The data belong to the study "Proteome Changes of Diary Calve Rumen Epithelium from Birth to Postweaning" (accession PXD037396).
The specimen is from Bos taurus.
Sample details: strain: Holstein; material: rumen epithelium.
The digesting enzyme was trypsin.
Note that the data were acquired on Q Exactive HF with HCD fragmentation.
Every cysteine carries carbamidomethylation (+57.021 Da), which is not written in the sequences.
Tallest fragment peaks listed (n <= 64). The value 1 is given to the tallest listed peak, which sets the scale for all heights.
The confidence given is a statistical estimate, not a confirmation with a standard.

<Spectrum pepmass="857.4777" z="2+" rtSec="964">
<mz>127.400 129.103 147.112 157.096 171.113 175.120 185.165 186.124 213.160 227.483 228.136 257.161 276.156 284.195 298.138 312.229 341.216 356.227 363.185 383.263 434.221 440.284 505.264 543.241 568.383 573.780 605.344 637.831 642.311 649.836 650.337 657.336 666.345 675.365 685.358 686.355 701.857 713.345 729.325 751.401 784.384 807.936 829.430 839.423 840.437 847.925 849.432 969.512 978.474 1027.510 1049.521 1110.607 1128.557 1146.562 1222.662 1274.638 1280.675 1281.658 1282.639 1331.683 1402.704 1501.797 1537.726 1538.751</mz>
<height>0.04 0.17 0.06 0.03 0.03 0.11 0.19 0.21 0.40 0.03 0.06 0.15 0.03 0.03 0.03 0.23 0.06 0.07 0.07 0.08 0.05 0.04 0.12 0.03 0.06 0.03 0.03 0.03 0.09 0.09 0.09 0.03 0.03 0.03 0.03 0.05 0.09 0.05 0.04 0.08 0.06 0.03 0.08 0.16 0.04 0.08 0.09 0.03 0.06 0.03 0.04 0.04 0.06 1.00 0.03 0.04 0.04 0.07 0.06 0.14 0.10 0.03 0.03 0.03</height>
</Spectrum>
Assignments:
* 147.112 = y1
* 276.156 = y2
* 363.185 = y3
* 434.221 = y4
* 505.264 = y5
* 675.365 = y7
* 849.432 = y9
* 978.474 = y10
* 1049.521 = y11
* 1146.562 = y12
* 573.780 = y12²⁺
* 1274.638 = y13
* 637.831 = y13²⁺
* 1331.683 = y14
* 666.345 = y14²⁺
* 1402.704 = y15
* 701.857 = y15²⁺
* 1501.797 = y16
* 751.401 = y16²⁺
* 807.936 = y17²⁺
* 213.160 = b2
* 312.229 = b3
* 383.263 = b4
* 440.284 = b5
* 568.383 = b6
* 1110.607 = b12
* 605.344 = b13²⁺
* 129.103 = y1-H2O
* 1128.557 = y12-H2O
* 657.336 = y14-H2O²⁺
* 185.165 = a2
* 171.113 = internal VA
* 186.124 = internal GK
* 228.136 = internal VAG
* 257.161 = internal AGK
* 284.195 = internal LVA
* 298.138 = internal PAE
* 341.216 = internal LVAG
* 356.227 = internal VAGK
* 543.241 = internal PAESSA
Peptide: VLVAGKPAESSAVAASEK
Reliability: 99%
Modified residues: none; Monoisotopic mass: 1712.9309 Da; Explained intensity: 75%; Bond coverage: 16 of 17; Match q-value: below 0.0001; Source protein: NADH dehydrogenase [ubiquinone] 1 alpha subcomplex subunit 7 (NDUFA7, Q05752); Protein's organism: Bos taurus; Measured neutral mass: 1712.941 Da; Order not fixed by the main ion series: none